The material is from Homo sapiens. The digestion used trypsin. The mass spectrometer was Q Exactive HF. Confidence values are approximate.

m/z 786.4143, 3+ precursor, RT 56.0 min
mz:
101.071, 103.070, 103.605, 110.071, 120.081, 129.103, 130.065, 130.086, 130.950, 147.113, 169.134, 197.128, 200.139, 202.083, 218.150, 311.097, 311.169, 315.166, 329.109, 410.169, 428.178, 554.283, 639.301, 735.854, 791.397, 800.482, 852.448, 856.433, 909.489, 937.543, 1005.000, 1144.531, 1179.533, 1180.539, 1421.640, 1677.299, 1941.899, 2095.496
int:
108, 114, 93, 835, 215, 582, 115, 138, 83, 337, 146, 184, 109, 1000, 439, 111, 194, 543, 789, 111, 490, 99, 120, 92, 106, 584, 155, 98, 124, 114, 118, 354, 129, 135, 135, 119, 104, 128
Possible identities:
1) (ac)-DGNVLLHEMQIQHPTASLIAK: very low, 35%
Fragment matches: imm. Q at 101.071; imm. H at 110.071; y1-H2O at 129.103; y1-NH3 at 130.086; y1 at 147.113; y2-H2O at 200.139; y2 at 218.150; b3-H2O at 311.097; b3 at 329.109; b4-H2O at 410.169; b4 at 428.178; b7 at 791.397; y8 at 800.482; y15++ at 852.448; y9 at 937.543; b18-H2O++ at 1005.000; b10 at 1179.533; b10 iso1 at 1180.539